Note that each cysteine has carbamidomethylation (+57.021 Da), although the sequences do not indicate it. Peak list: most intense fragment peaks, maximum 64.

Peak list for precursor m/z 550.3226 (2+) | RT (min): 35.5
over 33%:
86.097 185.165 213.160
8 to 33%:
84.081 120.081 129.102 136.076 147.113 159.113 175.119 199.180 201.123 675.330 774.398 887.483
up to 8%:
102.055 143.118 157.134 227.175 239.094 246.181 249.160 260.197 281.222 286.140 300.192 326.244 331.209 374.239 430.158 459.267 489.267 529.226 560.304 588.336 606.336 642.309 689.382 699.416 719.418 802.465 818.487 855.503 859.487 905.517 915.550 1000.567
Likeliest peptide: VLLVDADGAVK, 0.99
Elemental formula: C49H86N12O16
Explained intensity: 70%
Backbone bonds with an ion: 9 of 10
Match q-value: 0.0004
Measured neutral mass: 1098.631 Da
Order not shown by the fragments: G8-A9
Peak identities: 147.113 -> y1, 246.181 -> y2, 374.239 -> y4, 489.267 -> y5, 560.304 -> y6, 675.330 -> y7, 774.398 -> y8, 887.483 -> y9, 1000.567 -> y10, 213.160 -> b2, 326.244 -> b3, 129.102 -> y1-H2O, 300.192 -> y3-NH3, 185.165 -> a2, 199.180 -> LL-CO internal, 227.175 -> LL internal, 286.140 -> VDA internal, 84.081 -> imm. K-NH3, 86.097 -> imm. L/I

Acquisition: Digestion was done with trypsin. Instrument | Q Exactive HF.